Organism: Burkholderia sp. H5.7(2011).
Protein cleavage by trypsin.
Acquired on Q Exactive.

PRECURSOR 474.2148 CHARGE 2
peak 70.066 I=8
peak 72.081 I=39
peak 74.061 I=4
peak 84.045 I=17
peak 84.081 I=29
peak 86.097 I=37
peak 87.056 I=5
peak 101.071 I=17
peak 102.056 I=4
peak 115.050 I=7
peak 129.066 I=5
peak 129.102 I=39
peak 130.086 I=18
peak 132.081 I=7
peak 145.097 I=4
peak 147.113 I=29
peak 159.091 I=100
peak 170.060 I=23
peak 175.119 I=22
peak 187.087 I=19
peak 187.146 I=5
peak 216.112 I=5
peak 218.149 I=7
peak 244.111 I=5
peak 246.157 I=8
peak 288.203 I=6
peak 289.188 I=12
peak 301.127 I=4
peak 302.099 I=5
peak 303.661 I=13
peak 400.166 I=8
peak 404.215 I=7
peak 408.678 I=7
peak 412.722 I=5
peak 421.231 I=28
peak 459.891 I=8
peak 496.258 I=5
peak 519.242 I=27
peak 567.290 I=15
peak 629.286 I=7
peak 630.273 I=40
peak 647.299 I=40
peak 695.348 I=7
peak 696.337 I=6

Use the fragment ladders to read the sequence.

Since the precursor at m/z 474.2148 has charge 2+, its neutral mass is 946.415 Da.

y ions, from the C-terminus, starting at water plus a proton (19.018):
y1 147.113: +128.095 = K
y2 218.149: +71.036 = A
y3 289.188: +71.039 = A
y4 404.215: +115.027 = D
y5 519.242: +115.027 = D
y6 647.299: +128.057 = Q
Step from the last y ion to MH+: 300.12 = a gap consistent with H + Y, or N + W

b ladder, read from the N-terminal end, beginning with a proton (1.007):
b ion 115.050: +114.043 = a gap consistent with N, or G + G
b ion 301.127: +186.077 = W

Sequence with mass gaps: [114.043 Da]WQDDAAK.

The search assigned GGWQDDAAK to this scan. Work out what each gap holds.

GG weighs 114.043, for the gap of 114.043.
Calculated mass 946.414 Da; observed 946.415 Da.

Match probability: 99%
Marked peaks: 147.11 [y1] | 218.15 [y2] | 289.19 [y3] | 404.22 [y4] | 519.24 [y5] | 647.30 [y6] | 115.05 [b2] | 301.13 [b3] | 129.10 [y1-H2O] | 130.09 [y1-NH3] | 629.29 [y6-H2O] | 630.27 [y6-NH3] | 408.68 [y7-NH3²⁺] | 87.06 [a2] | 302.10 [internal-DDA] | 84.05 [Imm-Q-NH3] | 84.08 [Imm-K-NH3] | 101.07 [Imm-Q] | 159.09 [Imm-W]